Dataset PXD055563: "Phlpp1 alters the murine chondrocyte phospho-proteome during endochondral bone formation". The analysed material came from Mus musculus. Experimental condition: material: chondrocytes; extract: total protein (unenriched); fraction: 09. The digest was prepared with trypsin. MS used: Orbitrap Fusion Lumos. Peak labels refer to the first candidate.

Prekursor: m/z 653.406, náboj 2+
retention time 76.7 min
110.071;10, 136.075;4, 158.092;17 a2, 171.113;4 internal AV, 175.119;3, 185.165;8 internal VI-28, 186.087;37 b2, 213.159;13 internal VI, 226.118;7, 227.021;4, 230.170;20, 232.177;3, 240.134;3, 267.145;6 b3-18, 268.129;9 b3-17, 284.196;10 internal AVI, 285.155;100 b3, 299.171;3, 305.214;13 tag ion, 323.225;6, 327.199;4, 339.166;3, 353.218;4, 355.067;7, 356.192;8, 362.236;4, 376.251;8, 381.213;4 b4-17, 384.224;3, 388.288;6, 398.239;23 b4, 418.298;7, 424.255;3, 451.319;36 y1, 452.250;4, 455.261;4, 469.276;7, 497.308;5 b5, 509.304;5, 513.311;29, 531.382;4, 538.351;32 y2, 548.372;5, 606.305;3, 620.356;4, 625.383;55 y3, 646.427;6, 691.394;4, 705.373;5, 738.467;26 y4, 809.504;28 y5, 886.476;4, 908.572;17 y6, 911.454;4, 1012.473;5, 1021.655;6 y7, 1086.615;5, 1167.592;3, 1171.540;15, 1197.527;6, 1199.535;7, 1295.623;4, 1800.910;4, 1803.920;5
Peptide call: NAVIVALSSK(tmtpro)
Confidence: 0.99
Modified residues: a TMTpro tag on K10; Theoretical neutral mass: 1304.7988 Da; Bonds covered: 8 of 9; From protein: Ubiquitin-conjugating enzyme E2 K (Ube2k, P61087); Taxon: Mus musculus; Measured neutral mass: 1304.797 Da